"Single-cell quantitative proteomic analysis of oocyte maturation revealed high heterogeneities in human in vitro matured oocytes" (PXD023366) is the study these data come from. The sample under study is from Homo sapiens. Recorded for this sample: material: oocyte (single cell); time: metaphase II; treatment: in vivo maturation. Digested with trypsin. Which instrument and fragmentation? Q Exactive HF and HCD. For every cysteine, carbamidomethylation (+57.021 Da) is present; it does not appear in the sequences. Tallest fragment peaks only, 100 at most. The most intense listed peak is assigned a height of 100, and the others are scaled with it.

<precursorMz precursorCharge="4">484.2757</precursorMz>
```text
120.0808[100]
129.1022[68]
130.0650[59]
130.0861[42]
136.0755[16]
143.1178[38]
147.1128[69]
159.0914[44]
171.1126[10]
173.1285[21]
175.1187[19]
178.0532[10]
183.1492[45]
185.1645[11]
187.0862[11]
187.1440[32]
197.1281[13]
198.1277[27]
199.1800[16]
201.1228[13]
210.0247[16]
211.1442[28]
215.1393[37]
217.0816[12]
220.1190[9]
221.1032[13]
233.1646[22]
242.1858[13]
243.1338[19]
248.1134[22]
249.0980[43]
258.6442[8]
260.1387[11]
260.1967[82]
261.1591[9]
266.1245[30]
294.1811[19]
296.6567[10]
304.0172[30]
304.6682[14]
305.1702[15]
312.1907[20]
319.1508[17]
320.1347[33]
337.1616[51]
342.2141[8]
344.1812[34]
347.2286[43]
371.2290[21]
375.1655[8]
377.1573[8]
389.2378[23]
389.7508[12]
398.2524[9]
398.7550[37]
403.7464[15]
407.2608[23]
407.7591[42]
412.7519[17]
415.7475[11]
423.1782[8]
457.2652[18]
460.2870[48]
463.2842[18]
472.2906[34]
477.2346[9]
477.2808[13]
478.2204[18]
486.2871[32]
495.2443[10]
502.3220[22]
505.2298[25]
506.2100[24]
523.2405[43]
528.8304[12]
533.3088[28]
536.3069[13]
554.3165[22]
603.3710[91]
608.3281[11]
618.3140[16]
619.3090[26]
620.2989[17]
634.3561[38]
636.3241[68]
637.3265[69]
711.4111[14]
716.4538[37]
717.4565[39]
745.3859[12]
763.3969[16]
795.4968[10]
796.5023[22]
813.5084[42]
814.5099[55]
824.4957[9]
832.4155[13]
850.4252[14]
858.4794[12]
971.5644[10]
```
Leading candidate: ERKPSLIFLSETWSLK
Conf.: 99%
Elemental formula: C90H144N22O25; Precursor error: +3.3 ppm; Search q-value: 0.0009; Protein: NACHT, LRR and PYD domains-containing protein 11 (NLRP11, P59045); Precursor neutral mass: 1933.074 Da
Annotated peaks:
ion	m/z
imm. F	120.0808
y1-H2O	129.1022
y1-NH3	130.0861
y1	147.1128
imm. W	159.0914
y2-H2O	242.1858
y4-NH3 2+	258.6442
y2	260.1967
y3	347.2286
int(TWS)	375.1655
b7-H2O 2+	403.7464
b7 2+	412.7519
int(FLSE)	477.2346
b8-H2O 2+	477.2808
b8 2+	486.2871
y4	533.3088
y5	634.3561
b6	711.4111
y6-H2O	745.3859
y6	763.3969
a7	796.5023
b7	824.4957
y7-H2O	832.4155
y7	850.4252
b8	971.5644
Apparently also in the isolation window: QHAWLPLTIEIK (3+), giving b2 266.1245, b3 337.1616, y3 389.2378, y4 502.3220, b4 523.2405, y5 603.3710, b5 636.3241, y6 716.4538, y7 813.5084